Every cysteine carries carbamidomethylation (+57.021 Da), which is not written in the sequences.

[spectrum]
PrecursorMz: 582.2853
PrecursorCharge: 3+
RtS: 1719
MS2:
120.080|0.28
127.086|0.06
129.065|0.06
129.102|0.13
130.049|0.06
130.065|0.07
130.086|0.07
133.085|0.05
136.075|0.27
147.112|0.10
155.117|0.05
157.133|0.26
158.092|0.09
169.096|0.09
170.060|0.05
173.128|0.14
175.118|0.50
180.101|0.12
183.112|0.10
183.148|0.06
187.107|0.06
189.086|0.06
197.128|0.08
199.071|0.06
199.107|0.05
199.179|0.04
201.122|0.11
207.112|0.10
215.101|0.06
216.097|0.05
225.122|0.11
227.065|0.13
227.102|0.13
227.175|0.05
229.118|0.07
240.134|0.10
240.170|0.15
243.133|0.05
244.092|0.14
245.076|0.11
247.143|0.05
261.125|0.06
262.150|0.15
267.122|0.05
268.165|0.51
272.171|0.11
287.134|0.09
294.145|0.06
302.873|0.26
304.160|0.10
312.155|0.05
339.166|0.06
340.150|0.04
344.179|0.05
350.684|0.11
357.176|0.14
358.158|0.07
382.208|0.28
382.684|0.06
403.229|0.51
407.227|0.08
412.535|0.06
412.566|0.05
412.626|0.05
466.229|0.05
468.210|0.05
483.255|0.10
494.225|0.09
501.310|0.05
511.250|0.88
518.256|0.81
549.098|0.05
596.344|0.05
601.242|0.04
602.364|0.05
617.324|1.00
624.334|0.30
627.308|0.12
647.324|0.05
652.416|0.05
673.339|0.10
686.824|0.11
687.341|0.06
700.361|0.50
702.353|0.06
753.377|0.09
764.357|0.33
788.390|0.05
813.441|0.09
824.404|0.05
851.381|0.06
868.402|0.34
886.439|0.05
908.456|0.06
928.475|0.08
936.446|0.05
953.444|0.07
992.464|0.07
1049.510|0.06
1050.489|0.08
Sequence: [Delta:H(2)C(2)]-LQNEIEDLM[Oxidation]VDVER 85%; else something else 15%
Modifications: an acetaldehyde adduct on the N-terminus and oxidation on M9 | Share of listed intensity explained: 62% | Bonds covered: 12 of 13 | Measured neutral mass: 1743.834 Da
Assignments:
y1: 175.118
y2: 304.160
y3: 403.229
y4: 518.256
y5: 617.324
y6: 764.357
y6++: 382.684
y8: 992.464
b2: 268.165
b3: 382.208
b4: 511.250
b5: 624.334
b6: 753.377
b7: 868.402
y1-NH3: 158.092
y2-NH3: 287.134
y6-CH4SO: 700.361
y6-CH4SO++: 350.684
y7-CH4SO: 813.441
y8-CH4SO: 928.475
b4-NH3: 494.225
b7-NH3: 851.381
a2: 240.170
a4: 483.255
internal VD-CO: 187.107
internal DL-CO: 201.122
internal VD: 215.101
internal NE-CO: 216.097
internal EI-H2O: 225.122
internal ED-H2O: 227.065
internal DL: 229.118
internal EI: 243.133
internal NE: 244.092
internal ED: 245.076
internal LM[Oxidation]: 261.125
internal NEI-H2O: 339.166
internal IED-H2O: 340.150
internal NEI: 357.176
internal IED: 358.158

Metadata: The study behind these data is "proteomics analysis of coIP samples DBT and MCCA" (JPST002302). Source organism: Mus musculus. Heart lysates in RIPA buffer immunoprecipitated with anti-DBT, anti-MCCA or IgG on protein G beads; tryptic peptides analysed label-free by nanoLC C18 on Q Exactive HF, positive ESI, data-dependent acquisition. Conditions of this sample: treatment: anti-MCCA antibody pull-down. The sample was digested using trypsin. Note that fragmentation was by HCD.